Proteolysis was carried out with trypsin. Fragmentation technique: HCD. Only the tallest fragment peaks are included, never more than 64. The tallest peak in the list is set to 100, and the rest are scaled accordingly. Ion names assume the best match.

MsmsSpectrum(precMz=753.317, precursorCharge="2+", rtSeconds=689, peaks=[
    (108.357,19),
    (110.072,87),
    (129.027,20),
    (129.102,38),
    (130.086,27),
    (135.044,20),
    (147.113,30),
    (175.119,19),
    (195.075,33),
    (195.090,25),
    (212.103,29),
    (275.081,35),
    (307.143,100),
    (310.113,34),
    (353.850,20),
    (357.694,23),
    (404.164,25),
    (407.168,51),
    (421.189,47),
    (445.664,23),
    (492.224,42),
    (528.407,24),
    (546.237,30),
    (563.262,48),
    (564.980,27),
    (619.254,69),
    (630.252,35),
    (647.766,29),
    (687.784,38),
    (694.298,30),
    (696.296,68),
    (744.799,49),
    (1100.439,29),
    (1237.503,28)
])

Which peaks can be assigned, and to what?
y_1 +K at 147.113 | y_2 +C[+57.0215] at 307.143 | y_3 +N at 421.189 | y_4 +A at 492.224 | y_5 +A at 563.262 | y_6 +M at 694.298 | y_9 +DQY at 1100.439 | y_10 +H at 1237.503 | y_10++ at 619.254 | y_11++ +G at 647.766 | y_12++ +P at 696.296 | b_2 +NP at 212.103 | y_1-H2O at 129.102 | y_1-NH3 at 130.086 | y_3-NH3 at 404.164 | y_5-NH3 at 546.237 | y_12-NH3++ at 687.784 | b_2-NH3 at 195.075 | parent-NH3++ at 744.799 | int. NC[+57.0215] at 275.081 | int. GHD at 310.113 | int. PGHD at 407.168 | immonium H at 110.072

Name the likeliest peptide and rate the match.
1) NPGHDQYMAANC[+57.0215]K - firm, 99%

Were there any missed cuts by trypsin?
None were missed.

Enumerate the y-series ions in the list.
y1, y2, y3, y4, y5, y6, y9, y10, y11 and y12.

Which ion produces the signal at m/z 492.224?
m/z 492.224 is identified as y_4, representing the last 4 residues (ANCK), charge 1+.

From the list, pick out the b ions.
b2.